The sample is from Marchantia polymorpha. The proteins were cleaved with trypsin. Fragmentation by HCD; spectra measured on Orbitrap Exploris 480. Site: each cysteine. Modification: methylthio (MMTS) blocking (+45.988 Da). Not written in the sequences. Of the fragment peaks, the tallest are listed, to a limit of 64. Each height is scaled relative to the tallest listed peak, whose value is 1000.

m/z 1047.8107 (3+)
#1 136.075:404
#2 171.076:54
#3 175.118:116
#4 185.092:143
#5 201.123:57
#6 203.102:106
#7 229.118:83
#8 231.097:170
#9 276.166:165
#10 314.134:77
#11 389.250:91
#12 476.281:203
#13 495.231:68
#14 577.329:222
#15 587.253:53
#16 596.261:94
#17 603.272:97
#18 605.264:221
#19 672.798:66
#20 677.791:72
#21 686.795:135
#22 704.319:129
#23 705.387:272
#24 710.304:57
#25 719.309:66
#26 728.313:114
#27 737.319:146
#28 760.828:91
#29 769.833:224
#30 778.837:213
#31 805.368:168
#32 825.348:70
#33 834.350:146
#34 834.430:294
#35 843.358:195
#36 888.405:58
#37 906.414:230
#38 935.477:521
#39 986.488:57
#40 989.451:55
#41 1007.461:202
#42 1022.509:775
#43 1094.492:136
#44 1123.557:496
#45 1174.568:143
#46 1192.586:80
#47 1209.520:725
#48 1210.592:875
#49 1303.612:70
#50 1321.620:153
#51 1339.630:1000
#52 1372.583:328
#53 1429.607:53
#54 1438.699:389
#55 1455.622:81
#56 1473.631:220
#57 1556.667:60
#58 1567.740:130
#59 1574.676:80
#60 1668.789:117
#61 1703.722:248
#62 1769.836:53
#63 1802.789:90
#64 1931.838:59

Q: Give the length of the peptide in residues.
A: Number of residues: 28.

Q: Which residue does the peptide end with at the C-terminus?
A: Arginine, R.

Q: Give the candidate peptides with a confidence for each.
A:
  TDRTETTTTSDYTTEVESTSTEQTSLTR (confidence 99%)

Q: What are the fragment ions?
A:
136.075	immonium Y
175.118	y1+
185.092	internal-TT-H2O
201.123	internal-SL
203.102	internal-TT
229.118	internal-EV
231.097	internal-TE
276.166	y2+
389.250	y3+
476.281	y4+
495.231	b9-H2O++
577.329	y5+
596.261	b11-H2O++
603.272	b5+
605.264	b11++
677.791	b12-H2O++
686.795	b12++
704.319	b6+
705.387	y6+
728.313	b13-H2O++
737.319	b13++
778.837	b14-H2O++
805.368	b7+
834.430	y7+
843.358	b15-H2O++
888.405	b8-H2O+
906.414	b8+
935.477	y8+
989.451	b9-H2O+
1007.461	b9+
1022.509	y9+
1094.492	b10+
1123.557	y10+
1192.586	y11-H2O+
1209.520	b11+
1210.592	y11+
1321.620	y12-H2O+
1339.630	y12+
1372.583	b12+
1438.699	y13+
1455.622	b13-H2O+
1473.631	b13+
1556.667	b14-H2O+
1567.740	y14+
1574.676	b14+
1668.789	y15+
1703.722	b15+
1769.836	y16+
1802.789	b16+
1931.838	b17+